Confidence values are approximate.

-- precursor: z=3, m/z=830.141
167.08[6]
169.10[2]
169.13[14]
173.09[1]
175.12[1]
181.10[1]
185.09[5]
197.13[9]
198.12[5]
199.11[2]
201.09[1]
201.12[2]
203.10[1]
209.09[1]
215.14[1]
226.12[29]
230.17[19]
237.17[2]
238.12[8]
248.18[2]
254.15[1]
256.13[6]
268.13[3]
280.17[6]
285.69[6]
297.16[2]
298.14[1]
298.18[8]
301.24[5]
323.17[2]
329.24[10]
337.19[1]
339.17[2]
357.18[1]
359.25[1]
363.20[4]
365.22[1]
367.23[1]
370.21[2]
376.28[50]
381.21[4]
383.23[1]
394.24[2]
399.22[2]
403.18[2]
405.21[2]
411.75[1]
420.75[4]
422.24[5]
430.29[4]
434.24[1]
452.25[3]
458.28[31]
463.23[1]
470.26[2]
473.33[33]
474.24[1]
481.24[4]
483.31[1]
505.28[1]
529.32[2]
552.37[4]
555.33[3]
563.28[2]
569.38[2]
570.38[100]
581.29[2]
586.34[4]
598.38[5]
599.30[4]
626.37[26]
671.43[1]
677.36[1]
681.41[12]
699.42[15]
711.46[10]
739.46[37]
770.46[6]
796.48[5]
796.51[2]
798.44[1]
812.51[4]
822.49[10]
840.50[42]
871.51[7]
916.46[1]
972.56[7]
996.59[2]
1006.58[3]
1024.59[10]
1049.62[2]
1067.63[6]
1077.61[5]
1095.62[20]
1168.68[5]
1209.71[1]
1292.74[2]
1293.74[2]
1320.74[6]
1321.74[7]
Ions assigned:
376.28  y1
473.33  y2
237.17  y2++
570.38  y3
285.69  y3++
699.42  y4
770.46  y5
871.51  y6
972.56  y7
1168.68  y9
329.24  b1
458.28  b2
555.33  b3
626.37  b4
739.46  b5
840.50  b6
1024.59  b8
1095.62  b9
1320.74  b11
359.25  y1-NH3
552.37  y3-H2O
681.41  y4-H2O
822.49  b6-H2O
1006.58  b8-H2O
1077.61  b9-H2O
301.24  a1
430.29  a2
598.38  a4
711.46  a5
812.51  a6
996.59  a8
1067.63  a9
1292.74  a11
167.08  internal PS-H2O
169.10  internal PA
169.13  internal PV-CO
173.09  internal TA
181.10  internal TP-H2O
185.09  internal PS
197.13  internal PV
198.12  internal PQ-CO
199.11  internal TP
201.09  internal AE
201.12  internal VT
203.10  internal TT
215.14  internal IT
226.12  internal PQ
238.12  internal PSA-H2O
256.13  internal PSA
280.17  internal PVT-H2O
297.16  internal APQ
298.14  internal EPA
298.18  internal PVT
323.17  internal PQP
357.18  internal TPSA
383.23  internal PAIT
399.22  internal ITPS
403.18  internal TTAE
422.24  internal PQPV
470.26  internal PVTTA
481.24  internal PSAPQ
599.30  internal PVTTAE
230.17  intact tag
1293.74  a11 isotope
1321.74  b11 isotope
Proposed peptides:
* (tmt)-VEPAITPSAPQPVTTAEPPK(tmt) - firm, 99%
Modified residues: a TMT 6/10/11-plex tag on the N-terminus and a TMT 6/10/11-plex tag on K20; Elemental formula: C107[13C]8H188N24[15N]2O34; Intensity explained: 90%; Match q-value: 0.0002; Organism: Drosophila melanogaster; Stretches of unproven order: P7-S8, P10-Q11, P12-V13

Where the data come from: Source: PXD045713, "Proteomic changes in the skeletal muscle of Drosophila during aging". Material from Drosophila melanogaster was analysed. The study asks how the skeletal muscle proteome of Drosophila changes with age, as part of work on the ubiquitin-conjugating enzyme UBE2D/eff in proteostasis. Thoraces from young (1-week) and old (8-week) male w1118 flies (5 biological replicates each) were TMT-labelled, pooled and fractionated, so every run holds all samples. Sample details: run type: fraction series; strain: w1118; material: thorax (skeletal muscle), male; mixed conditions: age 1 week and 8 weeks; fraction: 12. The proteins had been digested by trypsin. Spectra were recorded on Orbitrap Fusion using HCD fragmentation.